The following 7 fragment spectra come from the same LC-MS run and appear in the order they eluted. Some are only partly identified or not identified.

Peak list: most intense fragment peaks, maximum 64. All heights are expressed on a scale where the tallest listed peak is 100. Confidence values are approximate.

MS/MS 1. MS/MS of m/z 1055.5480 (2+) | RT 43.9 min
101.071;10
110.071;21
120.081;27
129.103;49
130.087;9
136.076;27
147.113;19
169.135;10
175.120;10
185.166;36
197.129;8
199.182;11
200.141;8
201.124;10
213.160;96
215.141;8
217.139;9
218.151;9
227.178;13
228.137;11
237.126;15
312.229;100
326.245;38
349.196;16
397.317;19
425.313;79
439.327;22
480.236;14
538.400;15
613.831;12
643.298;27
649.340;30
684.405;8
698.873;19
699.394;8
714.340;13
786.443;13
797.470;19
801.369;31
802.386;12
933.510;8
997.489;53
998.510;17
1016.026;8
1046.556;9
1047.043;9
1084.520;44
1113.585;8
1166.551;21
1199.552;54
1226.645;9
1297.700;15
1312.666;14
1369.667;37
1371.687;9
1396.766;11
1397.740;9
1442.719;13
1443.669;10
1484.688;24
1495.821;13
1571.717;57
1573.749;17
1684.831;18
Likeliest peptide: VIVLLSDGIDSPVSAYMMAK picked at isotope +1
Reliability: low
Competing matches: VLVLISDGIDSPVSAYMMAK picked at isotope +1, very low
I/L variants: identical fragment masses.
Fragment assignments (first sequence):
101.071;10 "unassigned"
110.071;21 "unassigned"
120.081;27 "unassigned"
129.103;49 "y1-H2O"
130.087;9 "y1-NH3"
136.076;27 "imm. Y"
147.113;19 "y1"
169.135;10 "internal-PV-CO"
175.120;10 "unassigned"
185.166;36 "a2"
197.129;8 "internal-PV"
199.182;11 "internal-LL-CO"
200.141;8 "y2-H2O"
201.124;10 "y2-NH3"
213.160;96 "b2"
215.141;8 "unassigned"
217.139;9 "unassigned"
218.151;9 "y2"
227.178;13 "internal-LL"
228.137;11 "unassigned"
237.126;15 "unassigned"
312.229;100 "b3"
326.245;38 "internal-IVL"
349.196;16 "y3"
397.317;19 "a4"
425.313;79 "b4"
439.327;22 "unassigned"
480.236;14 "y4"
538.400;15 "b5"
613.831;12 "unassigned"
643.298;27 "y5"
649.340;30 "unassigned"
684.405;8 "unassigned"
698.873;19 "unassigned"
699.394;8 "unassigned"
714.340;13 "y6"
786.443;13 "unassigned"
797.470;19 "b8"
801.369;31 "y7"
802.386;12 "unassigned"
933.510;8 "unassigned"
997.489;53 "y9"
998.510;17 "unassigned"
1016.026;8 "unassigned"
1046.556;9 "prec-NH3++"
1047.043;9 "unassigned"
1084.520;44 "y10"
1113.585;8 "unassigned"
1166.551;21 "unassigned"
1199.552;54 "y11"
1226.645;9 "unassigned"
1297.700;15 "unassigned"
1312.666;14 "unassigned"
1369.667;37 "y13"
1371.687;9 "unassigned"
1396.766;11 "unassigned"
1397.740;9 "unassigned"
1442.719;13 "unassigned"
1443.669;10 "unassigned"
1484.688;24 "y14"
1495.821;13 "unassigned"
1571.717;57 "y15"
1573.749;17 "unassigned"
1684.831;18 "y16"

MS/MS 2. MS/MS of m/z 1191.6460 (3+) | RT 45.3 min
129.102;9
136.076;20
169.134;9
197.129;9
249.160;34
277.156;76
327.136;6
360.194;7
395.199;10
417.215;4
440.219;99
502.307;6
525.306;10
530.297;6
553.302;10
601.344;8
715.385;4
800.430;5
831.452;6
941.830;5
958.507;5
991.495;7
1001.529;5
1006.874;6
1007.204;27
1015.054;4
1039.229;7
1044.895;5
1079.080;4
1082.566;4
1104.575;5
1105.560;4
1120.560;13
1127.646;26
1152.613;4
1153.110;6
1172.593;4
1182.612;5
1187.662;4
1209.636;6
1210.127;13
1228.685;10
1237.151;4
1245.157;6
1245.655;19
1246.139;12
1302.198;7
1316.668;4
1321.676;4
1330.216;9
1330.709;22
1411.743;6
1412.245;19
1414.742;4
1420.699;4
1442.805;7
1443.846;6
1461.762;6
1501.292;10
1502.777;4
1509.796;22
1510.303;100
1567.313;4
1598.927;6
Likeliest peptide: IYYIPVYGLANFEIN(deam)SDGVTLTPAKTENVQIK picked at isotope +1
Reliability: medium
Competing matches: IYYIPVYGLANFEINSDGVTLTPAKTENVQIK picked at isotope +2, very low
The 1 Da shift has two readings: isotope or deamidation.
Protein: Uncharacterized protein (MMP1021, Q6LYH0)
Organism: Methanococcus maripaludis
Fragment assignments (first sequence):
129.102;9 "y1-H2O"
136.076;20 "imm. Y"
169.134;9 "internal-PV-CO"
197.129;9 "internal-PV"
249.160;34 "a2"
277.156;76 "b2"
327.136;6 "internal-YY"
360.194;7 "internal-PVY"
395.199;10 "unassigned"
417.215;4 "internal-PVYG"
440.219;99 "b3"
502.307;6 "unassigned"
525.306;10 "a4"
530.297;6 "internal-PVYGL"
553.302;10 "b4"
601.344;8 "unassigned"
715.385;4 "unassigned"
800.430;5 "unassigned"
831.452;6 "y7"
941.830;5 "unassigned"
958.507;5 "y18++"
991.495;7 "unassigned"
1001.529;5 "unassigned"
1006.874;6 "unassigned"
1007.204;27 "unassigned"
1015.054;4 "y19++"
1039.229;7 "unassigned"
1044.895;5 "y29+++"
1079.080;4 "unassigned"
1082.566;4 "unassigned"
1104.575;5 "unassigned"
1105.560;4 "unassigned"
1120.560;13 "unassigned"
1127.646;26 "y10"
1152.613;4 "unassigned"
1153.110;6 "y21++"
1172.593;4 "unassigned"
1182.612;5 "unassigned"
1187.662;4 "unassigned"
1209.636;6 "unassigned"
1210.127;13 "y22++"
1228.685;10 "y11"
1237.151;4 "y23-NH3++"
1245.157;6 "unassigned"
1245.655;19 "y23++"
1246.139;12 "unassigned"
1302.198;7 "y24++"
1316.668;4 "unassigned"
1321.676;4 "y25-H2O++"
1330.216;9 "unassigned"
1330.709;22 "y25++"
1411.743;6 "unassigned"
1412.245;19 "y26++"
1414.742;4 "b12"
1420.699;4 "unassigned"
1442.805;7 "y13"
1443.846;6 "unassigned"
1461.762;6 "y27++"
1501.292;10 "y28-H2O++"
1502.777;4 "unassigned"
1509.796;22 "unassigned"
1510.303;100 "y28++"
1567.313;4 "unassigned"
1598.927;6 "y15"

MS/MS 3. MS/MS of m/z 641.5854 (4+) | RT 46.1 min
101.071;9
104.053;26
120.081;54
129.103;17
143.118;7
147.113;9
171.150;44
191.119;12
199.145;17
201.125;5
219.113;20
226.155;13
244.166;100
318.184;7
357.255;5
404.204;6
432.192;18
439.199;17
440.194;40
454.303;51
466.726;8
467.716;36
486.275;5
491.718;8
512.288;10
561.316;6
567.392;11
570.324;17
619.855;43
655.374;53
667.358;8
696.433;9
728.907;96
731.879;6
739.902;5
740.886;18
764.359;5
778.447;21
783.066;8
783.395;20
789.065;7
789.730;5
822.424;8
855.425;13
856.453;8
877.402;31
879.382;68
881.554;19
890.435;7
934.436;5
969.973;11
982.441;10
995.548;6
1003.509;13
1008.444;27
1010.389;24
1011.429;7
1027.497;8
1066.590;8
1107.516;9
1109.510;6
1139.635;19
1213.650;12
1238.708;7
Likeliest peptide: VVQNAIDDMVFAVEEGKEIPLPK plus a sodium ion in place of a proton (+21.982 Da), site not determined
Reliability: fairly high
Competing matches: n/a
Protein: F420-dependent methylenetetrahydromethanopterin dehydrogenase (mtd, Q6M099)
Organism: Methanococcus maripaludis
Fragment assignments:
101.071;9 "imm. Q"
104.053;26 "imm. M"
120.081;54 "imm. F"
129.103;17 "y1-H2O"
143.118;7 "unassigned"
147.113;9 "y1"
171.150;44 "a2"
191.119;12 "internal-FA-CO"
199.145;17 "b2"
201.125;5 "unassigned"
219.113;20 "internal-FA"
226.155;13 "y2-H2O"
244.166;100 "y2"
318.184;7 "internal-VFA"
357.255;5 "y3"
404.204;6 "unassigned"
432.192;18 "unassigned"
439.199;17 "unassigned"
440.194;40 "unassigned"
454.303;51 "y4"
466.726;8 "unassigned"
467.716;36 "unassigned"
486.275;5 "y13+++"
491.718;8 "unassigned"
512.288;10 "b5"
561.316;6 "y10-H2O++"
567.392;11 "y5"
570.324;17 "y10++"
619.855;43 "y11++"
655.374;53 "y12++"
667.358;8 "unassigned"
696.433;9 "y6"
728.907;96 "y13++"
731.879;6 "unassigned"
739.902;5 "unassigned"
740.886;18 "unassigned"
764.359;5 "unassigned"
778.447;21 "y14++"
783.066;8 "unassigned"
783.395;20 "unassigned"
789.065;7 "y21+++"
789.730;5 "unassigned"
822.424;8 "unassigned"
855.425;13 "unassigned"
856.453;8 "unassigned"
877.402;31 "b8"
879.382;68 "unassigned"
881.554;19 "y8"
890.435;7 "unassigned"
934.436;5 "unassigned"
969.973;11 "y17++"
982.441;10 "unassigned"
995.548;6 "unassigned"
1003.509;13 "unassigned"
1008.444;27 "b9"
1010.389;24 "unassigned"
1011.429;7 "unassigned"
1027.497;8 "unassigned"
1066.590;8 "unassigned"
1107.516;9 "b10"
1109.510;6 "unassigned"
1139.635;19 "y10"
1213.650;12 "unassigned"
1238.708;7 "y11"

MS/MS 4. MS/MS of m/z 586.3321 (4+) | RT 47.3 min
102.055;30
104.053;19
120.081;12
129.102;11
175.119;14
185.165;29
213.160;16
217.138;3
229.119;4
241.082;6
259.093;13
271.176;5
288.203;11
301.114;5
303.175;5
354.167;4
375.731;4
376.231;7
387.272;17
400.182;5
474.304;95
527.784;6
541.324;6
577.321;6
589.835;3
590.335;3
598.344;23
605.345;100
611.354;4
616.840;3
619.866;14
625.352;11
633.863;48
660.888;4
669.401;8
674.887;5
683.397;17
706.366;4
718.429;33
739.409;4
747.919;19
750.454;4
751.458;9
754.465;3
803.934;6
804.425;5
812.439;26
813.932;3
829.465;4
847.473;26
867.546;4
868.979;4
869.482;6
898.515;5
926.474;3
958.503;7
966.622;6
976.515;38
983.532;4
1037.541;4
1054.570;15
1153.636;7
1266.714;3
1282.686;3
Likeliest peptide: IVKNKNGLVDNAVEELMSVLR picked at isotope +1
Reliability: high
Competing matches: n/a
Modifications: none
Molecular formula: C101H177N29O32S
Protein: Adenylate kinase (adkA, Q6LYG0)
Organism: Methanococcus maripaludis
Stretches of unproven order: I1-V2, K3-G7, V9-D10
Fragment assignments:
102.055;30 "imm. E"
104.053;19 "imm. M"
120.081;12 "unassigned"
129.102;11 "unassigned"
175.119;14 "y1"
185.165;29 "a2"
213.160;16 "b2"
217.138;3 "unassigned"
229.119;4 "internal-VE"
241.082;6 "internal-EE-H2O"
259.093;13 "internal-EE"
271.176;5 "y2-NH3"
288.203;11 "y2"
301.114;5 "internal-DNA"
303.175;5 "y5++"
354.167;4 "unassigned"
375.731;4 "unassigned"
376.231;7 "unassigned"
387.272;17 "y3"
400.182;5 "internal-VDNA"
474.304;95 "y4"
527.784;6 "unassigned"
541.324;6 "b10++"
577.321;6 "unassigned"
589.835;3 "b11-NH3++"
590.335;3 "b11-NH3++ 13C"
598.344;23 "b11++"
605.345;100 "y5"
611.354;4 "unassigned"
616.840;3 "unassigned"
619.866;14 "unassigned"
625.352;11 "b12-NH3++"
633.863;48 "b12++"
660.888;4 "unassigned"
669.401;8 "unassigned"
674.887;5 "b13-NH3++"
683.397;17 "b13++"
706.366;4 "unassigned"
718.429;33 "y6"
739.409;4 "b14-NH3++"
747.919;19 "b14++"
750.454;4 "unassigned"
751.458;9 "unassigned"
754.465;3 "b7"
803.934;6 "b15-NH3++"
804.425;5 "unassigned"
812.439;26 "b15++"
813.932;3 "y15-H2O++"
829.465;4 "y7-H2O"
847.473;26 "y7"
867.546;4 "b8"
868.979;4 "b16++"
869.482;6 "b16++ 13C"
898.515;5 "unassigned"
926.474;3 "unassigned"
958.503;7 "y8-H2O"
966.622;6 "unassigned"
976.515;38 "y8"
983.532;4 "unassigned"
1037.541;4 "unassigned"
1054.570;15 "unassigned"
1153.636;7 "unassigned"
1266.714;3 "b12"
1282.686;3 "unassigned"

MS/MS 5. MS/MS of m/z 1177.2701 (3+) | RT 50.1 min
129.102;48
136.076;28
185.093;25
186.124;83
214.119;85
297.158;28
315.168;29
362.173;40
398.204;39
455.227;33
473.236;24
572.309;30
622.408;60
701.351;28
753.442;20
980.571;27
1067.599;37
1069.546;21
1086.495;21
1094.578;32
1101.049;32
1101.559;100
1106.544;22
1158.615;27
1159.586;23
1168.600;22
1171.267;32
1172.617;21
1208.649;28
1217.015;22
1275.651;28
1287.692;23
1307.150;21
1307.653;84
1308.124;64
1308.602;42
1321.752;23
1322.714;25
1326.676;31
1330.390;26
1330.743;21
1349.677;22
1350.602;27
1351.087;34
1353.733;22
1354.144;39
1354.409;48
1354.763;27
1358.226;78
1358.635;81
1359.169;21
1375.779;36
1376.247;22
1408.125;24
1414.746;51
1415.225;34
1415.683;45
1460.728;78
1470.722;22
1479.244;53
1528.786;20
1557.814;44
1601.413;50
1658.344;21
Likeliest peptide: NVTTGVELTGQN(deam)LPDFM(ox)MEILNNGGLMPHLKK picked at isotope +1
Reliability: very low
Competing matches: NVTTGVELTGQNLPDFMM(ox)EILNNGGLMPHLKK picked at isotope +2, very low; NVTTGVELTGQNLPDFM(ox)MEILNNGGLMPHLKK picked at isotope +2, very low; NVTTGVELTGQ(deam)NLPDFM(ox)MEILNNGGLMPHLKK picked at isotope +1, very low
Protein: 3-isopropylmalate dehydratase small subunit (leuD, Q6M0Y2)
Organism: Methanococcus maripaludis
Fragment assignments (first sequence):
129.102;48 "y1-H2O"
136.076;28 "unassigned"
185.093;25 "unassigned"
186.124;83 "a2"
214.119;85 "b2"
297.158;28 "b3-H2O"
315.168;29 "b3"
362.173;40 "unassigned"
398.204;39 "b4-H2O"
455.227;33 "b5-H2O"
473.236;24 "b5"
572.309;30 "b6"
622.408;60 "y5"
701.351;28 "b7"
753.442;20 "y6"
980.571;27 "y9"
1067.599;37 "unassigned"
1069.546;21 "unassigned"
1086.495;21 "unassigned"
1094.578;32 "unassigned"
1101.049;32 "y19++"
1101.559;100 "y19++ 13C"
1106.544;22 "unassigned"
1158.615;27 "unassigned"
1159.586;23 "unassigned"
1168.600;22 "unassigned"
1171.267;32 "prec-NH3+++"
1172.617;21 "unassigned"
1208.649;28 "y11"
1217.015;22 "unassigned"
1275.651;28 "y23-CH4SO++"
1287.692;23 "unassigned"
1307.150;21 "unassigned"
1307.653;84 "y23++"
1308.124;64 "unassigned"
1308.602;42 "unassigned"
1321.752;23 "y12"
1322.714;25 "unassigned"
1326.676;31 "unassigned"
1330.390;26 "unassigned"
1330.743;21 "unassigned"
1349.677;22 "y24-NH3++"
1350.602;27 "unassigned"
1351.087;34 "unassigned"
1353.733;22 "unassigned"
1354.144;39 "unassigned"
1354.409;48 "unassigned"
1354.763;27 "unassigned"
1358.226;78 "unassigned"
1358.635;81 "unassigned"
1359.169;21 "unassigned"
1375.779;36 "unassigned"
1376.247;22 "unassigned"
1408.125;24 "unassigned"
1414.746;51 "y25++"
1415.225;34 "unassigned"
1415.683;45 "unassigned"
1460.728;78 "unassigned"
1470.722;22 "y26-NH3++"
1479.244;53 "y26++"
1528.786;20 "y27++"
1557.814;44 "unassigned"
1601.413;50 "unassigned"
1658.344;21 "y30++"

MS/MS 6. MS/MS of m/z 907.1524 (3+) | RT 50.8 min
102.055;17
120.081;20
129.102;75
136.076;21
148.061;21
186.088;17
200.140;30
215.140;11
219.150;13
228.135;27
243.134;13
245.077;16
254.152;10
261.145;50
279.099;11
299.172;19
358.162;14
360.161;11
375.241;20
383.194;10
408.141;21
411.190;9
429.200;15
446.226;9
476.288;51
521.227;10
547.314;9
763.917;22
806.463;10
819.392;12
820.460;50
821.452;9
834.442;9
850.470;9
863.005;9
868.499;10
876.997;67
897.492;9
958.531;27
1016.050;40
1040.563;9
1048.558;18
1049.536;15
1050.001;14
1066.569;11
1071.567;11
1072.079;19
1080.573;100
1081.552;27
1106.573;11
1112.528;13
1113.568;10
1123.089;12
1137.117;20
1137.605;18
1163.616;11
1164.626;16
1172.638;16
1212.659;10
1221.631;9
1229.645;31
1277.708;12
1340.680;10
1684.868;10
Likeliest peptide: VFKTPPEKIGDLSNLLYDEIANLE picked at isotope +1
Reliability: high
Competing matches: n/a
Modifications: none
Molecular formula: C124H196N28O40
Protein: Probable ribosomal RNA small subunit methyltransferase A (rsmA, Q6LYK4)
Organism: Methanococcus maripaludis
Stretches of unproven order: V1-K3, P5-D11, L12-N14
Fragment assignments:
102.055;17 "imm. E"
120.081;20 "imm. F"
129.102;75 "unassigned"
136.076;21 "imm. Y"
148.061;21 "y1"
186.088;17 "internal-AN"
200.140;30 "internal-NL-CO"
215.140;11 "unassigned"
219.150;13 "a2"
228.135;27 "internal-NL"
243.134;13 "y2-H2O"
245.077;16 "internal-DE"
254.152;10 "unassigned"
261.145;50 "y2"
279.099;11 "internal-YD"
299.172;19 "internal-IAN"
358.162;14 "y3-NH3"
360.161;11 "unassigned"
375.241;20 "b3"
383.194;10 "unassigned"
408.141;21 "internal-YDE"
411.190;9 "unassigned"
429.200;15 "y4-NH3"
446.226;9 "y4"
476.288;51 "b4"
521.227;10 "internal-LYDE"
547.314;9 "unassigned"
763.917;22 "b14++"
806.463;10 "unassigned"
819.392;12 "unassigned"
820.460;50 "b15++"
821.452;9 "unassigned"
834.442;9 "unassigned"
850.470;9 "unassigned"
863.005;9 "unassigned"
868.499;10 "b16-NH3++"
876.997;67 "b16++"
897.492;9 "unassigned"
958.531;27 "b17++"
1016.050;40 "b18++"
1040.563;9 "unassigned"
1048.558;18 "unassigned"
1049.536;15 "unassigned"
1050.001;14 "unassigned"
1066.569;11 "unassigned"
1071.567;11 "b19-H2O++"
1072.079;19 "unassigned"
1080.573;100 "b19++"
1081.552;27 "unassigned"
1106.573;11 "unassigned"
1112.528;13 "unassigned"
1113.568;10 "y20-NH3++"
1123.089;12 "unassigned"
1137.117;20 "b20++"
1137.605;18 "unassigned"
1163.616;11 "b21-H2O++"
1164.626;16 "unassigned"
1172.638;16 "b21++"
1212.659;10 "b11"
1221.631;9 "unassigned"
1229.645;31 "b22++"
1277.708;12 "unassigned"
1340.680;10 "unassigned"
1684.868;10 "unassigned"

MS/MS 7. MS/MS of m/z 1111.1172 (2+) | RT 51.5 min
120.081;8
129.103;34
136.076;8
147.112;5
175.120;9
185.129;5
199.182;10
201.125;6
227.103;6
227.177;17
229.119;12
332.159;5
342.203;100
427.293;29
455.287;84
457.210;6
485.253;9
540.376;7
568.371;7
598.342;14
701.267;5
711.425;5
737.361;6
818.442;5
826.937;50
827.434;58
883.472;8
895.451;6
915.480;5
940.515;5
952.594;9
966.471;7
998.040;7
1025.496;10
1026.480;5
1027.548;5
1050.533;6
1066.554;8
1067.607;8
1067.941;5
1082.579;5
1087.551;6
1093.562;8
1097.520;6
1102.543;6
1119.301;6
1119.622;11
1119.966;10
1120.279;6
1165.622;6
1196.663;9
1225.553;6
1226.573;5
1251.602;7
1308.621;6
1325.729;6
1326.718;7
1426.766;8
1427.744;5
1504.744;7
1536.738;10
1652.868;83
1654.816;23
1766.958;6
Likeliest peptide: IIDLLPETEEDLKIIFYR picked at isotope +1
Reliability: high
Competing matches: n/a
Modifications: none
Molecular formula: C104H166N22O31
Protein: DNA-directed RNA polymerase subunit Rpo4 (rpoF, Q6M126)
Organism: Methanococcus maripaludis
Stretches of unproven order: P6-E7, L12-K13, F16-Y17
Fragment assignments:
120.081;8 "imm. F"
129.103;34 "unassigned"
136.076;8 "imm. Y"
147.112;5 "unassigned"
175.120;9 "y1"
185.129;5 "unassigned"
199.182;10 "a2"
201.125;6 "internal-ID-CO"
227.103;6 "internal-PE"
227.177;17 "b2"
229.119;12 "internal-ID"
332.159;5 "unassigned"
342.203;100 "b3"
427.293;29 "a4"
455.287;84 "b4"
457.210;6 "unassigned"
485.253;9 "y3"
540.376;7 "a5"
568.371;7 "b5"
598.342;14 "y4"
701.267;5 "internal-PETEED"
711.425;5 "y5"
737.361;6 "unassigned"
818.442;5 "unassigned"
826.937;50 "y13++"
827.434;58 "y13++ 13C"
883.472;8 "y14++"
895.451;6 "unassigned"
915.480;5 "unassigned"
940.515;5 "unassigned"
952.594;9 "y7"
966.471;7 "unassigned"
998.040;7 "unassigned"
1025.496;10 "unassigned"
1026.480;5 "unassigned"
1027.548;5 "unassigned"
1050.533;6 "unassigned"
1066.554;8 "unassigned"
1067.607;8 "y8"
1067.941;5 "unassigned"
1082.579;5 "unassigned"
1087.551;6 "unassigned"
1093.562;8 "unassigned"
1097.520;6 "unassigned"
1102.543;6 "unassigned"
1119.301;6 "unassigned"
1119.622;11 "unassigned"
1119.966;10 "unassigned"
1120.279;6 "unassigned"
1165.622;6 "unassigned"
1196.663;9 "y9"
1225.553;6 "unassigned"
1226.573;5 "unassigned"
1251.602;7 "unassigned"
1308.621;6 "unassigned"
1325.729;6 "y10"
1326.718;7 "unassigned"
1426.766;8 "y11"
1427.744;5 "unassigned"
1504.744;7 "unassigned"
1536.738;10 "unassigned"
1652.868;83 "y13"
1654.816;23 "unassigned"
1766.958;6 "unassigned"

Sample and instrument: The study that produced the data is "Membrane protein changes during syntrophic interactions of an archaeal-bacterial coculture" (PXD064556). Organisms in this study: Nitratidesulfovibrio vulgaris str. Hildenborough and Methanococcus maripaludis S2. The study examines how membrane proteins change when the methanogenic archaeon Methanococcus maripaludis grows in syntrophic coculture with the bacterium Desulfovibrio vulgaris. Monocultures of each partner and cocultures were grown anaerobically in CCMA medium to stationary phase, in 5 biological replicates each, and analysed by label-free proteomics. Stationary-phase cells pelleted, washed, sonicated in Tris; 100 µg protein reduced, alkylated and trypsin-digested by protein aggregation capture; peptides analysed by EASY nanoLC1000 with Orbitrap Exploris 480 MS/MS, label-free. Sample details: treatment: monoculture; material: whole cells; medium: CCMA medium, anaerobic, 37 °C; time: stationary phase. Peptides were produced with trypsin as the protease. The instrument was Orbitrap Exploris 480, and the fragmentation method was HCD.